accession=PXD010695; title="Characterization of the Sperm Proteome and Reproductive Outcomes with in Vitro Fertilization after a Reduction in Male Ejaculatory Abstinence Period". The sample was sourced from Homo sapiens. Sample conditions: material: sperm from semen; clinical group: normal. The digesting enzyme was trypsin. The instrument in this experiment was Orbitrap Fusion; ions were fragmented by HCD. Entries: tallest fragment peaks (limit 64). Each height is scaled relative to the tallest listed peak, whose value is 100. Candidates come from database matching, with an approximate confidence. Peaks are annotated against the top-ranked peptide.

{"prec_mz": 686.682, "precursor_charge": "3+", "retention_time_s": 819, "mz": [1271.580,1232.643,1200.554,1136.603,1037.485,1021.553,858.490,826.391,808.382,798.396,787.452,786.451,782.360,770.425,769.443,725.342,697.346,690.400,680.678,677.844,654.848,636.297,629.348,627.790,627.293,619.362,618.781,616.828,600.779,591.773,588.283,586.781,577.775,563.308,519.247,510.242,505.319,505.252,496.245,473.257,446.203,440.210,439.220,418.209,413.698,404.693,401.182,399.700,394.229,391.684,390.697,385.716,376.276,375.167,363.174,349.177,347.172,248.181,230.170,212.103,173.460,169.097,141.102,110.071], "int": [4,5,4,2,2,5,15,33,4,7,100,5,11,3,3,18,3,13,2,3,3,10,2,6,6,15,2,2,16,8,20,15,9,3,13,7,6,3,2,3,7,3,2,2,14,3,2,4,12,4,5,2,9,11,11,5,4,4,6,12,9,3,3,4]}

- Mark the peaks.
  110.071,H immonium
141.102,int. AP-CO
169.097,int. AP
212.103,int. PN
230.170,whole tag
363.174,b4²⁺
375.167,int. PNY
376.276,y1
385.716,y5-NH3²⁺
394.229,y5²⁺
404.693,b5-H2O²⁺
413.698,b5²⁺
446.203,int. PNYA
473.257,b2
505.319,y2
510.242,b7-H2O²⁺
519.247,b7²⁺
588.283,b3
591.773,b8-H2O²⁺
600.779,b8²⁺
616.828,y9²⁺
619.362,y3
627.293,b9-H2O²⁺
627.790,b9-NH3²⁺
636.297,b9²⁺
680.678,p-H2O³⁺
690.400,y4
697.346,a4
725.342,b4
769.443,y5-H2O
770.425,y5-NH3
787.452,y5
798.396,a5
808.382,b5-H2O
826.391,b5
858.490,y6
1021.553,y7
1037.485,b7
1200.554,b8
1232.643,y9
1271.580,b9

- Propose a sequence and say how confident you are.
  {"[+229.1629]-NEDHTPNYAPANEK[+229.1629]": "very high, 99%"}